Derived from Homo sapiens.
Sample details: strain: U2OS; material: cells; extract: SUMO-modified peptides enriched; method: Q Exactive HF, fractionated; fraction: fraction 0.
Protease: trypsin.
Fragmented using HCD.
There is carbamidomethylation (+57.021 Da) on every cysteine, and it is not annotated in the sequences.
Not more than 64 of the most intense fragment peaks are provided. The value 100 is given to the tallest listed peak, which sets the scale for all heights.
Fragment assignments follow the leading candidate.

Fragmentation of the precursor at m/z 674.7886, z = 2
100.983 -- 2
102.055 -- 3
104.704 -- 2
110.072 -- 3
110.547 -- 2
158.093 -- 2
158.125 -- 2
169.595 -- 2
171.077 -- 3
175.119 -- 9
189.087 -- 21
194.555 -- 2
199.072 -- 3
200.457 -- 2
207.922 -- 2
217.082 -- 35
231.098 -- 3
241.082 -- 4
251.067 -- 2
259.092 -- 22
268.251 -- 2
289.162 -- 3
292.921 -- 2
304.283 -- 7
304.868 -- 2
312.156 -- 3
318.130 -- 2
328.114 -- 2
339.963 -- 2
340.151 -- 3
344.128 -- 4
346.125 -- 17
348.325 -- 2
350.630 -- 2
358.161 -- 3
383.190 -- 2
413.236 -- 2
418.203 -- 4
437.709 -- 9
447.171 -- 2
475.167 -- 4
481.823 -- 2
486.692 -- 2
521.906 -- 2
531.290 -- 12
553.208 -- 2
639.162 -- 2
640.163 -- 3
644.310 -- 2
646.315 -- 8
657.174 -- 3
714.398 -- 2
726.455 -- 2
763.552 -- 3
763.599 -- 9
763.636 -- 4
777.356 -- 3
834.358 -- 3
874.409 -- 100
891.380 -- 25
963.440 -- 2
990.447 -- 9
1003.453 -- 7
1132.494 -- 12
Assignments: 874.41 y7, 217.08 b2, 259.09 int(EE), 189.09 a2, 346.13 b3, 531.29 y4, 1132.49 y9, 175.12 y1, 437.71 y7^2, 646.32 y5, 1003.45 y8, 344.13 int(PMD), 418.20 y3, 475.17 b4, 241.08 int(EE-18), 358.16 int(DLE), 231.10 int(EE-28), 289.16 y2, 199.07 b2-18, 340.15 int(DLE-18), 777.36 y6, 102.06 Imm-E, 318.13 a3, 328.11 b3-18, 158.09 y1-17, 447.17 a4
Match: SEEQ(+0.98)PMDLENR
Est. probability: 99%
Next best: -
Mods: deamidation on Q4 | Molecular formula: C53H85N15O24S | Calculated mass: 1347.5613 Da | Precursor error: +1.0 ppm | Matched intensity: 71% | Measured neutral mass: 1347.563 Da